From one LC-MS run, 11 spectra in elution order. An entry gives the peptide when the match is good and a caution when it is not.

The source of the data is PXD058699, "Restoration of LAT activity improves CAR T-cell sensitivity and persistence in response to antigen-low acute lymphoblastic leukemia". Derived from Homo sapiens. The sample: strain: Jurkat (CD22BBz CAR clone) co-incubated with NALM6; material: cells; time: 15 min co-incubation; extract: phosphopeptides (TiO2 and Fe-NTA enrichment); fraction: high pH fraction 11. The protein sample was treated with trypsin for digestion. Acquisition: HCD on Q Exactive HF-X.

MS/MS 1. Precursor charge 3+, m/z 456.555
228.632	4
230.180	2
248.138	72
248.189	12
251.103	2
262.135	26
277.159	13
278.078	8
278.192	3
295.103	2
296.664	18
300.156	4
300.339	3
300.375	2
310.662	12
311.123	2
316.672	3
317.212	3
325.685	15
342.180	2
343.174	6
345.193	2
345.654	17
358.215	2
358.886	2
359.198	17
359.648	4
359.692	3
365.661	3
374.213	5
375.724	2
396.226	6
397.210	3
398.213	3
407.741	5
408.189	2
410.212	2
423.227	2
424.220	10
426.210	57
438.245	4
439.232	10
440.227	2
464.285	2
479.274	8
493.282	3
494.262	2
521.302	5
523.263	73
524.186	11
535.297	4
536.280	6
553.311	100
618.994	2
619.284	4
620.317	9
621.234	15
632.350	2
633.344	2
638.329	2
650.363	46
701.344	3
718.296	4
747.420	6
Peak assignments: 359.20 is y3 +PSR, 228.63 is y4^2+ +P, 553.31 is y5 +P, 277.16 is y5^2+, 650.36 is y6 +P, 325.69 is y6^2+, 747.42 is y7 +P, 374.21 is y7^2+, 343.17 is b3 +REG, 524.19 is b4 +T[+79.9663], 621.23 is b5 +P, 311.12 is b5^2+, 718.30 is b6 +P, 359.65 is b6^2+, 342.18 is y3-17, 438.25 is y4-18, 439.23 is y4-17, 535.30 is y5-18, 536.28 is y5-17, 632.35 is y6-18, 633.34 is y6-17, 426.21 is b4-98, 523.26 is b5-98, 262.14 is b5-98^2+, 620.32 is b6-98, 310.66 is b6-98^2+
Leading candidate: REGT[+79.9663]PPPPPPSR
ID confidence: very high
Modified residues: phosphorylation on T4 | Theoretical neutral mass: 1366.6395 Da | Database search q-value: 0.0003 | From protein: Nuclear receptor corepressor 2 (NCOR2, Q9Y618) | Residues: 1380-1391 | Measured neutral mass: 1366.643 Da

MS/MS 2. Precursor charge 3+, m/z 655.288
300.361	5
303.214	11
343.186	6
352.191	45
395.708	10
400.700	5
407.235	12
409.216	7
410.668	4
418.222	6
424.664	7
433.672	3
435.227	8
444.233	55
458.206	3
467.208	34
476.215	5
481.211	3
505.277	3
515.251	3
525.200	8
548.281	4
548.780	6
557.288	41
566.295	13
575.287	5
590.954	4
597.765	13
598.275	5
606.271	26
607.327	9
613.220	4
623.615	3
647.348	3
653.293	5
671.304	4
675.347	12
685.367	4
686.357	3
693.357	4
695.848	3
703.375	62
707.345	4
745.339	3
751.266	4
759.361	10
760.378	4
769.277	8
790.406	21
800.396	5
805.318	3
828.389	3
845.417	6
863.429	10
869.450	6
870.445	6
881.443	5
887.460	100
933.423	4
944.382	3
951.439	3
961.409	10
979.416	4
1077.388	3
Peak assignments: 303.21 is y2 +RK, 505.28 is y4 +SD, 703.38 is y6 +PT, 352.19 is y6^2+, 790.41 is y7 +S, 395.71 is y7^2+, 887.46 is y8 +P, 444.23 is y8^2+, 613.22 is b5, 1077.39 is b9, 685.37 is y6-18, 343.19 is y6-18^2+, 869.45 is y8-18, 435.23 is y8-18^2+, 515.25 is b5-98, 769.28 is b7-98, 433.67 is b8-98^2+, 979.42 is b9-98
Leading candidate: TS[+79.9663]SKESS[+79.9663]PIPSPTSDRK
ID confidence: very low
Competing matches: T[+79.9663]SSKESS[+79.9663]PIPSPTSDRK [very low]; TSS[+79.9663]KESS[+79.9663]PIPSPTSDRK [very low]; T[+79.9663]SSKES[+79.9663]SPIPSPTSDRK [very low]
Measured neutral mass: 1962.842 Da

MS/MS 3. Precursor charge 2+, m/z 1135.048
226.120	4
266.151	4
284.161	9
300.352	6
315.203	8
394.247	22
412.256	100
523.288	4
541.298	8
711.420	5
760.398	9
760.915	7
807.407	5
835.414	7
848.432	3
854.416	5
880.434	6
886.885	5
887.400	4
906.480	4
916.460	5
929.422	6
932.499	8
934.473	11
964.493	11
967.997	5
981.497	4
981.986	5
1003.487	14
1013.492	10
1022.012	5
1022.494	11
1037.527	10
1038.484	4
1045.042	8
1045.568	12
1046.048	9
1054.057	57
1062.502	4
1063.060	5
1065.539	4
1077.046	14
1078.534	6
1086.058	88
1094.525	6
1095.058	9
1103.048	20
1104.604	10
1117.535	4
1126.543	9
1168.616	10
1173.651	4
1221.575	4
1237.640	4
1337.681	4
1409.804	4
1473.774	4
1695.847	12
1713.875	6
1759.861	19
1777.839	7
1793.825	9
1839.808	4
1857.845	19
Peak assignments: 315.20 is y3 +PAK, 412.26 is y4 +P, 541.30 is y5 +E, 1168.62 is y10, 1013.49 is y17^2+, 835.41 is b8, 934.47 is b9 +V, 1857.85 is b16, 929.42 is b16^2+, 394.25 is y4-18, 523.29 is y5-18, 1237.64 is y11-98, 1473.77 is y13-98, 964.49 is y17-98^2+, 226.12 is b3-18, 916.46 is b9-18, 1003.49 is b10-98, 1759.86 is b16-98, 1793.83 is b16-64, 1839.81 is b16-18, 880.43 is b16-98^2+, 807.41 is a8, 906.48 is a9, 1086.06 is precursor-98^2+, 1103.05 is precursor-64^2+, 1126.54 is precursor-17^2+, 266.15 is int. PPA
Leading candidate: ATAPQTQHVS[+79.9663]PM[+15.9949]RQVEPPAK
ID confidence: high
Modified residues: phosphorylation on S10 and oxidation on M12 | Theoretical neutral mass: 2268.0722 Da | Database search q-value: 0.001 | From protein: Elongation factor 1-delta (EEF1D, P29692) | Residues: 124-143 | Measured neutral mass: 2268.081 Da

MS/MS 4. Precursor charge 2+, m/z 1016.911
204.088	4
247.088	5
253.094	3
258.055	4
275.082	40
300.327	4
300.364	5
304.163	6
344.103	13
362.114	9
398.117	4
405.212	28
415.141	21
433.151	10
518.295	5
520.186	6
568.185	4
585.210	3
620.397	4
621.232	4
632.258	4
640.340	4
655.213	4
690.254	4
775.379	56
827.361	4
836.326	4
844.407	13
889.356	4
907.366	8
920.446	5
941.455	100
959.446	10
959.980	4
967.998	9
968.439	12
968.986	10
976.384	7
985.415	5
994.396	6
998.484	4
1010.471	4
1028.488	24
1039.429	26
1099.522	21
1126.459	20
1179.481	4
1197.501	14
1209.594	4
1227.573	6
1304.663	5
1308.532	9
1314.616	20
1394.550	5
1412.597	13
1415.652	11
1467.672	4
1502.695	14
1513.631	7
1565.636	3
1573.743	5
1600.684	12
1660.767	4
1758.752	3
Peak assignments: 304.16 is y2 +ER, 405.21 is y3 +T, 518.30 is y4 +I, 775.38 is y6 +PC[+57.0215], 1039.43 is y8 +PS[+79.9663], 1126.46 is y9 +S, 1197.50 is y10 +A, 1412.60 is y12 +SQ, 1513.63 is y13 +T, 1600.68 is y14 +S, 1758.75 is y16 +SA, 275.08 is b2 +NC[+57.0215], 362.11 is b3 +S, 433.15 is b4 +A, 520.19 is b5 +S, 621.23 is b6 +T, 836.33 is b8 +SQ, 907.37 is b9 +A, 994.40 is b10 +S, 844.41 is y7-98, 941.46 is y8-98, 1028.49 is y9-98, 1099.52 is y10-98, 1179.48 is y10-18, 1227.57 is y11-98, 1308.53 is y11-17, 1314.62 is y12-98, 1415.65 is y13-98, 1502.70 is y14-98, 1573.74 is y15-98, 827.36 is y15-18^2+, 1660.77 is y16-98, 258.06 is b2-17, 344.10 is b3-18, 415.14 is b4-18, 690.25 is b7-18, 889.36 is b9-18, 976.38 is b10-18, 247.09 is a2
Leading candidate: NC[+57.0215]SASTSQASPS[+79.9663]PC[+57.0215]ITER
ID confidence: very high
Modified residues: carbamidomethylation on C2, phosphorylation on S12 and carbamidomethylation on C14 | Theoretical neutral mass: 2031.8027 Da | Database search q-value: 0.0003 | From protein: Isoform 7 of ADP-ribosylation factor-like protein 6-interacting protein 4 (ARL6IP4, Q66PJ3-7) | Residues: 35-52 | Measured neutral mass: 2031.807 Da

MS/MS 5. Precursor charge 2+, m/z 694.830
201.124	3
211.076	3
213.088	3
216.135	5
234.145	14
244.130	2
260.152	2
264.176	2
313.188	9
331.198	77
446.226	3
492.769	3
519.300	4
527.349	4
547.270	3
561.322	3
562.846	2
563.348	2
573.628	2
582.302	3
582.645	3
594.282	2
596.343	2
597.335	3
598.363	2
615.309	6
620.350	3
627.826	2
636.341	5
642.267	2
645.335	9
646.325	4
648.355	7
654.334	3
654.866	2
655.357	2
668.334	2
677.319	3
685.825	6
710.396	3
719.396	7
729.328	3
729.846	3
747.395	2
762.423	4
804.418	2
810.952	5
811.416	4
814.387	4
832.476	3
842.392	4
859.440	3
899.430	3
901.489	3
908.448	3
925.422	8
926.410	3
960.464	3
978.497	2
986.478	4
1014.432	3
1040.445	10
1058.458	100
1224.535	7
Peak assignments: 234.15 is y2 +SK, 331.20 is y3 +P, 446.23 is y4 +D, 547.27 is y5 +T, 747.40 is y7 +SL, 642.27 is b4, 1058.46 is b8, 216.14 is y2-18, 313.19 is y3-18, 925.42 is b7-18, 926.41 is b7-17, 1040.45 is b8-18, 1224.54 is b10-18, 685.83 is precursor-18^2+, 201.12 is int. SL, 213.09 is int. DP
Leading candidate: IRY[+79.9663]ESLTDPSK
ID confidence: very high
Modified residues: phosphorylation on Y3 | Theoretical neutral mass: 1387.6385 Da | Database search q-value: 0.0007 | Measured neutral mass: 1387.645 Da

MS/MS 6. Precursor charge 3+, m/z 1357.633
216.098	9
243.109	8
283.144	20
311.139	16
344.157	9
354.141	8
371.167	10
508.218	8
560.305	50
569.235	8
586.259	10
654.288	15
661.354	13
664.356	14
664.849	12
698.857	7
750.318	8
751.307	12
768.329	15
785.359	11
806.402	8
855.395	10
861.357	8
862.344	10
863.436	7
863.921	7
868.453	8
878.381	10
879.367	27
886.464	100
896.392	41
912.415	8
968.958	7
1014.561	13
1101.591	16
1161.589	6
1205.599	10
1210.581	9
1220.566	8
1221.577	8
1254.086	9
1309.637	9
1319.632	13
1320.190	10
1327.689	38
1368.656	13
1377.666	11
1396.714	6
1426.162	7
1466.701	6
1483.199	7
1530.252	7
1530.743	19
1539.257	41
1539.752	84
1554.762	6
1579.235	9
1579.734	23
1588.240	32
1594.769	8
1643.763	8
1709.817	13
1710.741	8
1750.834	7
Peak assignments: 560.31 is y5, 661.35 is y6 +T, 886.46 is y8 +PQ, 1014.56 is y9 +K, 1101.59 is y10 +S, 1327.69 is y12 +PE, 664.36 is y12^2+, 855.40 is y15^2+ +SQS[+79.9663], 912.42 is y16^2+ +N, 968.96 is y17^2+ +L, 1210.58 is y22^2+, 1254.09 is y23^2+ +S, 1368.66 is y25^2+ +TQ, 1426.16 is y26^2+ +D, 1588.24 is y29^2+ +PNL, 311.14 is b2 +FY, 654.29 is b5 +SQQ, 768.33 is b6 +N, 896.39 is b7 +Q, 1220.57 is b10 +PNL, 868.45 is y8-18, 1396.71 is y13-98, 698.86 is y13-98^2+, 806.40 is y15-98^2+, 863.44 is y16-98^2+, 1161.59 is y22-98^2+, 1539.26 is y29-98^2+, 1579.24 is y29-18^2+, 1579.73 is y29-17^2+, 1643.76 is y30-17^2+, 508.22 is b4-18, 750.32 is b6-18, 751.31 is b6-17, 878.38 is b7-18, 879.37 is b7-17, 283.14 is a2, 216.10 is int. SQ, 243.11 is int. QN, 344.16 is int. SQQ, 371.17 is int. QQN, 1221.58 is b10 13C, 1539.75 is y29-98^2+ 13C
Leading candidate: FYSQQNQPNLDTQSGPESLLNSQS[+79.9663]PESKPQTPSQTK
ID confidence: high
Modified residues: phosphorylation on S24 | Theoretical neutral mass: 4069.8542 Da | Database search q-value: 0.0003 | From protein: Zinc finger MYM-type protein 3 (ZMYM3, Q14202) | Residues: 751-786 | Measured neutral mass: 4069.877 Da

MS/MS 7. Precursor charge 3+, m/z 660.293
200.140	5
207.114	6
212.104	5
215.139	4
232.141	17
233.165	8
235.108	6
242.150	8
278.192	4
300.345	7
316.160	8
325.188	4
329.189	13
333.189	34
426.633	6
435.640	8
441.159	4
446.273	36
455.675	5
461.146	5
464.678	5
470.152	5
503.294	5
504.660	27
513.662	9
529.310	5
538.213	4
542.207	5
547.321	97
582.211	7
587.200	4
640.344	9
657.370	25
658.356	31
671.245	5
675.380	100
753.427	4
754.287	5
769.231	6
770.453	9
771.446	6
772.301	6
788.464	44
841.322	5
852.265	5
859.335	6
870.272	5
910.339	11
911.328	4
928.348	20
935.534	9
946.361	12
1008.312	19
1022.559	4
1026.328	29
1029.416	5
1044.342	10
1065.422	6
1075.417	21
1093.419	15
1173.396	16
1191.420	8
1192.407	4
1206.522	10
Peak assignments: 232.14 is y2 +GR, 333.19 is y3 +T, 446.27 is y4 +L, 547.32 is y5 +T, 675.38 is y6 +Q, 788.46 is y7 +L, 935.53 is y8 +F, 1022.56 is y9 +S, 769.23 is b6, 870.27 is b7 +T, 435.64 is b7^2+, 1044.34 is b9 +SS, 316.16 is y3-17, 529.31 is y5-18, 657.37 is y6-18, 658.36 is y6-17, 329.19 is y6-18^2+, 770.45 is y7-18, 441.16 is b4-98, 542.21 is b5-98, 671.25 is b6-98, 772.30 is b7-98, 852.27 is b7-18, 426.63 is b7-18^2+, 859.34 is b8-98, 470.15 is b8-18^2+, 946.36 is b9-98, 1026.33 is b9-18, 513.66 is b9-18^2+, 1093.42 is b10-98, 1173.40 is b10-18, 587.20 is b10-18^2+, 1206.52 is b11-98, 207.11 is int. SF-28, 215.14 is int. TL, 235.11 is int. SF, 242.15 is int. LQ
Leading candidate: M[+15.9949]S[+79.9663]SHTETSSFLQTLTGR
ID confidence: low
Competing matches: M[+15.9949]SS[+79.9663]HTETSSFLQTLTGR [low]; M[+15.9949]SSHT[+79.9663]ETSSFLQTLTGR [very low]
From protein: Dedicator of cytokinesis protein 7 (DOCK7, Q96N67) | Residues: 962-978 | Measured neutral mass: 1977.857 Da

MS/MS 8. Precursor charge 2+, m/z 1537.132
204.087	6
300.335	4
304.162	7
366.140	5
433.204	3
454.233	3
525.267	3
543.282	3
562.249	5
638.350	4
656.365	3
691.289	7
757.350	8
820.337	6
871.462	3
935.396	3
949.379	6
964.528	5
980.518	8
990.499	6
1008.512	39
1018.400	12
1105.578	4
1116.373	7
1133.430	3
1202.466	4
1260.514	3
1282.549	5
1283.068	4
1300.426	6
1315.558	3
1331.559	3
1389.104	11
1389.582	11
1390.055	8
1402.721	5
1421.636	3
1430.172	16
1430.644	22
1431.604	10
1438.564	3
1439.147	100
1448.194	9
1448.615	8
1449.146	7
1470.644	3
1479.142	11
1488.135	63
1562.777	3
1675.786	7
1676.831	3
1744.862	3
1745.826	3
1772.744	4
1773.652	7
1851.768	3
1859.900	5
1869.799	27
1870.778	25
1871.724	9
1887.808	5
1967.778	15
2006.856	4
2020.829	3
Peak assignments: 304.16 is y2 +ER, 433.20 is y3 +E, 562.25 is y4 +E, 691.29 is y5 +E, 820.34 is y6 +E, 949.38 is y7 +E, 1116.37 is y8 +S[+79.9663], 543.28 is b6, 656.37 is b7 +L, 871.46 is b9 +SQ, 1008.51 is b10 +H, 1105.58 is b11 +P, 1402.72 is b14 +PSL, 1562.78 is b15 +C[+57.0215], 1018.40 is y8-98, 1133.43 is y9-98, 1300.43 is y10-98, 1773.65 is y14-98, 1967.78 is y16-98, 1260.51 is y21-98^2+, 1331.56 is y23-98^2+, 525.27 is b6-18, 638.35 is b7-18, 990.50 is b10-18, 1744.86 is b17-98, 1859.90 is b18-98, 980.52 is a10, 1488.14 is precursor-98^2+
Leading candidate: ALEAASLSQHPPSLC[+57.0215]IS[+79.9663]DS[+79.9663]EEEEEER
ID confidence: very high
Modified residues: carbamidomethylation on C15, phosphorylation on S17 and phosphorylation on S19 | Theoretical neutral mass: 3072.2308 Da | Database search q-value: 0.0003 | From protein: Ribosomal RNA-processing protein 8 (RRP8, O43159) | Residues: 46-71 | Measured neutral mass: 3072.249 Da

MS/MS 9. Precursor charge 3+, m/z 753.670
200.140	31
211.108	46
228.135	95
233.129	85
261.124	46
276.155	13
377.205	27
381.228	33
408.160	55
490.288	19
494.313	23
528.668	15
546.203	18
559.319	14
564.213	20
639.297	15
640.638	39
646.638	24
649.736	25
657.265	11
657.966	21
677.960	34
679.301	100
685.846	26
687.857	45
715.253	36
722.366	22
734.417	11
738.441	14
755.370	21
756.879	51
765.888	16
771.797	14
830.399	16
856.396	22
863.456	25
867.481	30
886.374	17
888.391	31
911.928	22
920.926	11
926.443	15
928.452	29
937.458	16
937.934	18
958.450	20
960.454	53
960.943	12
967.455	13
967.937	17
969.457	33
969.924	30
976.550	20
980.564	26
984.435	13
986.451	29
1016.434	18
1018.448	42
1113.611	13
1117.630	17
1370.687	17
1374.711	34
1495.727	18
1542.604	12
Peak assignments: 276.16 is y2 +EK, 377.21 is y3 +T, 490.29 is y4 +L, 734.42 is y6 +MI, 863.46 is y7 +E, 976.55 is y8 +I, 1113.61 is y9 +H, 1370.69 is y11 +PC[+57.0215], 685.85 is y11^2+, 886.37 is y14^2+ +M[+15.9949]SS[+79.9663], 1016.43 is y16^2+ +PY, 677.96 is y16^3+, 228.14 is b2 +IN, 967.46 is y16-98^2+, 984.44 is y16-64^2+, 211.11 is b2-17, 888.39 is b8-98, 200.14 is a2, 408.16 is int. PYM[+15.9949]
Leading candidate: INPYM[+15.9949]SS[+79.9663]PC[+57.0215]HIEMILTEK
ID confidence: moderate
Competing matches: INPYM[+15.9949]S[+79.9663]SPC[+57.0215]HIEMILTEK [very low]; INPY[+79.9663]M[+15.9949]SSPC[+57.0215]HIEMILTEK [very low]
From protein: Large ribosomal subunit protein uL22 (RPL17, P18621) | Residues: 136-153 | Measured neutral mass: 2257.988 Da

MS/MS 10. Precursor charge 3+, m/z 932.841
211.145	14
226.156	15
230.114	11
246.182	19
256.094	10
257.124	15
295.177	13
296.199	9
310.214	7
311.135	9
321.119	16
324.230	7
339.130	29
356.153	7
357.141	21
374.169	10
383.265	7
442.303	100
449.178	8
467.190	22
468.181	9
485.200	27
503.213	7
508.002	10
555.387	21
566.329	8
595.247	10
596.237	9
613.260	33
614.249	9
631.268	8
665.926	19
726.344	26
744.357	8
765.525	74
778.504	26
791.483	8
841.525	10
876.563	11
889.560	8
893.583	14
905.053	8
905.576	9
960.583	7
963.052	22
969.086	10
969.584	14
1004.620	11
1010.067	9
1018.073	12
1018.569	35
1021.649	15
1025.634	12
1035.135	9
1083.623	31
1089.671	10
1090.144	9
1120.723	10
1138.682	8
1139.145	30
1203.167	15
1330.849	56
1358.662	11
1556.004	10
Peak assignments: 246.18 is y2 +VK, 442.30 is y4 +PV, 555.39 is y5 +L, 765.53 is y7 +PI, 383.27 is y7^2+, 893.58 is y8 +Q, 1021.65 is y9 +Q, 1120.72 is y10 +V, 1330.85 is y12 +PL, 665.93 is y12^2+, 1556.00 is y14 +PK, 778.50 is y14^2+, 963.05 is y17^2+ +TTS[+79.9663], 1083.62 is y19^2+ +LQ, 503.21 is b5, 631.27 is b6 +Q, 744.36 is b7 +L, 876.56 is y8-17, 1004.62 is y9-17, 1018.07 is y18-18^2+, 1018.57 is y18-17^2+, 1139.15 is y20-17^2+, 1203.17 is y21-17^2+, 256.09 is b3-18, 357.14 is b4-18, 485.20 is b5-18, 613.26 is b6-18, 614.25 is b6-17, 726.34 is b7-18, 211.15 is int. PL, 226.16 is int. PK, 230.11 is int. TQ, 257.12 is int. QQ, 296.20 is int. PVV, 310.21 is int. PLV, 324.23 is int. PIL, 374.17 is int. GSTQ, 566.33 is int. PLVQQ
Leading candidate: EGSTQQLQTTS[+79.9663]PKPLVQQPILPVVK
ID confidence: moderate
Competing matches: EGSTQQLQT[+79.9663]TSPKPLVQQPILPVVK [very low]; EGSTQQLQTT[+79.9663]SPKPLVQQPILPVVK [very low]
From protein: Isoform 3 of RNA-binding protein 26 (RBM26, Q5T8P6-3) | Residues: 606-630 | Measured neutral mass: 2795.501 Da

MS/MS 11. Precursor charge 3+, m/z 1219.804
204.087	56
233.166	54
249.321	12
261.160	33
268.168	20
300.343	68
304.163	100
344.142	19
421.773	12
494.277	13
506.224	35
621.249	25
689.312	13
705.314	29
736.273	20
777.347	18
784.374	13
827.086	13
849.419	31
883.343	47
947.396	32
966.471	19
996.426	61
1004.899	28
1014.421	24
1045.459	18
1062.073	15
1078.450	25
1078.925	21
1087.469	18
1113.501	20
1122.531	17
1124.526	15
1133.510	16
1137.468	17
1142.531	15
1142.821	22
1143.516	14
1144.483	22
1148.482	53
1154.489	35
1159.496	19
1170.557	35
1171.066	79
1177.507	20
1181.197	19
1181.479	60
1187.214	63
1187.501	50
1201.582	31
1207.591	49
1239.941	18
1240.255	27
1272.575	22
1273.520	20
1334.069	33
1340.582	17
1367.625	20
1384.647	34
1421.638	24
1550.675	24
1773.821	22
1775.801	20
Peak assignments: 304.16 is y2 +ER, 506.22 is y4 +SD, 621.25 is y5 +D, 736.27 is y6 +D, 883.34 is y7 +F, 996.43 is y8 +L, 1124.53 is y9 +K, 1340.58 is y11 +SE, 261.16 is b2 +LF, 705.31 is y12-98^2+, 1550.68 is b13-98, 233.17 is a2
Leading candidate: LFEDDDS[+79.9663]NEKLFDEEEDS[+79.9663]SEKLFDDSDER
ID confidence: moderate
Competing matches: LFEDDDS[+79.9663]NEKLFDEEEDSS[+79.9663]EKLFDDSDER [very low]
From protein: 17S U2 SnRNP complex component HTATSF1 (HTATSF1, O43719) | Residues: 696-724 | Measured neutral mass: 3656.390 Da